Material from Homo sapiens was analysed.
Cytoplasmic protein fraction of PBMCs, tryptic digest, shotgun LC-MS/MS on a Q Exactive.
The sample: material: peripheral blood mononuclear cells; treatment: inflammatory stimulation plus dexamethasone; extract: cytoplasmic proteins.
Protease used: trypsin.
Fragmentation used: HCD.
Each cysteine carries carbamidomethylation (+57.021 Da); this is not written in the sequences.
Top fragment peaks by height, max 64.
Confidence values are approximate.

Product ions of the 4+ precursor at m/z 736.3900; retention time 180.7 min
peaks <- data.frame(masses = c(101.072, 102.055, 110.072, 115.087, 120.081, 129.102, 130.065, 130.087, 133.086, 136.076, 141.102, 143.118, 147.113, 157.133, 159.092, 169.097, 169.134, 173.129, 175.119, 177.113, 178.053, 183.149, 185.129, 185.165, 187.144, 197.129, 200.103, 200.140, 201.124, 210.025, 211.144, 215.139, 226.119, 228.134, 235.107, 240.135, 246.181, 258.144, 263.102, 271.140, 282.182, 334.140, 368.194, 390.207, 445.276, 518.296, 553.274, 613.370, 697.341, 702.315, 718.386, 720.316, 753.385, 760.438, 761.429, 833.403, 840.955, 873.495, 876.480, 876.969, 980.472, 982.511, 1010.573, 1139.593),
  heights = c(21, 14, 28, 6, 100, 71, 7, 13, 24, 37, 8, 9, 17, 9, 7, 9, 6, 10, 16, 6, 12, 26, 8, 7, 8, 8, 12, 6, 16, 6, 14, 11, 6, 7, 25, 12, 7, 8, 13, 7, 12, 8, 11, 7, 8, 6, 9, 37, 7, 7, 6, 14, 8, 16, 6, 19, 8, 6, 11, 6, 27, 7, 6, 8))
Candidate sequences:
* DFAEKELFPIAAQVDKEHLFPAAQVK with an M+1 precursor [probable]
* DFAEKELFPIAAQ(deam)VDKEHLFPAAQVK [unlikely]
Deamidation and a 13C precursor both add about 1 Da.
Chemical formula: C137H209N33O39
Intensity explained: 70%
Cleavages seen: 13 of 25
Protein match: Short-chain specific acyl-CoA dehydrogenase, mitochondrial (ACADS, P16219)
Organism: Homo sapiens
Observed mass: 2941.531 Da (M+1 peak)
Ion assignments (top candidate): 147.113 is y1; 246.181 is y2; 445.276 is y4; 613.370 is y6; 760.438 is y7; 1010.573 is y9; 840.955 is y15(2+); 876.480 is y16(2+); 263.102 is b2; 334.140 is b3; 720.316 is b6; 833.403 is b7; 980.472 is b8; 129.102 is y1-H2O; 130.087 is y1-NH3; 702.315 is b6-H2O; 235.107 is a2; 141.102 is int(PA-CO); 157.133 is int(IA-CO); 169.097 is int(PA); 183.149 is int(PI-CO); 185.129 is int(IA); 200.103 is int(AQ); 200.140 is int(QV-CO); 211.144 is int(PI); 228.134 is int(QV); 240.135 is int(PAA); 258.144 is int(EK); 271.140 is int(AAQ); 282.182 is int(PIA); 368.194 is int(PAAQ); 518.296 is int(KELF); 101.072 is imm(Q); 102.055 is imm(E); 110.072 is imm(H); 120.081 is imm(F)